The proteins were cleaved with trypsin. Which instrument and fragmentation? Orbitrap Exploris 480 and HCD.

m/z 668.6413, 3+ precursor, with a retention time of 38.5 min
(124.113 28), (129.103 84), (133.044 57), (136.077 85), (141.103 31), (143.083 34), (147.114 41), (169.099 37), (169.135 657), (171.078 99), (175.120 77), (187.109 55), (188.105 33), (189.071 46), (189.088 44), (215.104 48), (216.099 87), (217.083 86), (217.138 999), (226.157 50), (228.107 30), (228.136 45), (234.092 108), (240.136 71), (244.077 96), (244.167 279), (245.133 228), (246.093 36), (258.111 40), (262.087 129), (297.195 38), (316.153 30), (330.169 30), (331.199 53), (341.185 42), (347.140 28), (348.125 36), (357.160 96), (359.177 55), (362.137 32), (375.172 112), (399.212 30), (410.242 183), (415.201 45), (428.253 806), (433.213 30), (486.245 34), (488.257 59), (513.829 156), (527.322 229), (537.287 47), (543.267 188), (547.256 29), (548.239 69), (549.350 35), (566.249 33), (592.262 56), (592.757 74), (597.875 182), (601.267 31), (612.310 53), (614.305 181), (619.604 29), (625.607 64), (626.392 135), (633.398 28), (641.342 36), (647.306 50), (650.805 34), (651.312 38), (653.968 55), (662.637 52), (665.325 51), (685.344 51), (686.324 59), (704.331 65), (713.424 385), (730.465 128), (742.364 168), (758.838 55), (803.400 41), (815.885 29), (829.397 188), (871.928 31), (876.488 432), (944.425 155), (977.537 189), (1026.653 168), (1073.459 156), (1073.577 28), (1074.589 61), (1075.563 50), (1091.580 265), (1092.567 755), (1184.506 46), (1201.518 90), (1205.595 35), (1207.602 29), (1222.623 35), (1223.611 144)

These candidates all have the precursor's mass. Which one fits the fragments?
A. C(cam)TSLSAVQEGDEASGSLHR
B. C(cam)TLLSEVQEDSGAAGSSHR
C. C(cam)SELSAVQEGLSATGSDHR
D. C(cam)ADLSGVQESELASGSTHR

B, i.e. C(cam)TLLSEVQEDSGAAGSSHR. b and y ions matched in the spectrum: 3 for A, 21 for B, 1 for C and 3 for D.

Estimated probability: 99%
Assigned peaks: 175.120 y1 +R, 399.212 y3 +SH, 486.245 y4 +S, 543.267 y5 +G, 614.305 y6 +A, 685.344 y7 +A, 742.364 y8 +G, 829.397 y9 +S, 415.201 y9 2+, 944.425 y10 +D, 1073.459 y11 +E, 1201.518 y12 +Q, 601.267 y12 2+, 650.805 y13 2+ +V, 758.838 y15 2+ +SE, 871.928 y17 2+ +LL, 262.087 b2 +C(cam)T, 375.172 b3 +L, 488.257 b4 +L, 704.331 b6 +SE, 803.400 b7 +V, 1184.506 y12-NH3, 592.262 y12-H2O 2+, 592.757 y12-NH3 2+, 244.077 b2-H2O, 357.160 b3-H2O, 686.324 b6-H2O, 133.044 a1, 234.092 a2, 662.637 parent-H2O 3+, 216.099 int. SGA, 316.153 int. SEV, 330.169 int. LSE, 651.312 y13 2+ 13C